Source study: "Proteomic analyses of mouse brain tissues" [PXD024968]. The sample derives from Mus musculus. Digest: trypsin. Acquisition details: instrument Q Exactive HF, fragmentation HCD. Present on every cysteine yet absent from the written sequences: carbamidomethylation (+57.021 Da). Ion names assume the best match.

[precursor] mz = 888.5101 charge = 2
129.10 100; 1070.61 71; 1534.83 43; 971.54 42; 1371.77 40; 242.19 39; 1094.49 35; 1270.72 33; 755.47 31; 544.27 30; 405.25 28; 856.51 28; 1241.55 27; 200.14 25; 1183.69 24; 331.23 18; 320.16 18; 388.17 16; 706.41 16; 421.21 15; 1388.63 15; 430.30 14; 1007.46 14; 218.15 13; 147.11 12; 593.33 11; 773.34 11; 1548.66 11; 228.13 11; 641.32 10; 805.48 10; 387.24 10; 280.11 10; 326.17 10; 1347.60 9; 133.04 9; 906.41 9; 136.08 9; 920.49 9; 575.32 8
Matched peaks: 129.10 = y1-H2O; 136.08 = imm(Y); 147.11 = y1; 200.14 = y2-H2O; 218.15 = y2; 242.19 = b2; 326.17 = internal PEV; 331.23 = y3; 387.24 = b3-H2O; 405.25 = b3; 430.30 = y4; 575.32 = b5-H2O; 593.33 = b5; 706.41 = b6; 755.47 = y7; 805.48 = b7; 856.51 = y8; 971.54 = y9; 1070.61 = y10; 1183.69 = y11; 1270.72 = y12; 1371.77 = y13; 1534.83 = y14
Ranking:
1. LKYTSIVDTPEVVLAK (0.99)
Mods: none; Precursor error: -1.4 ppm; Matched intensity: 71%; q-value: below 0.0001; Taxon: Mus musculus; Observed mass: 1775.006 Da; Stretches of unproven order: L1-K2, P10-V12
Probably mixed in: NICFFSTNCVEGTAR [z=2] - 228.13 = b2; 388.17 = b3; 906.41 = y8; 1007.46 = y9; 1094.49 = y10; 1241.55 = y11; 1388.63 = y12; 1548.66 = y13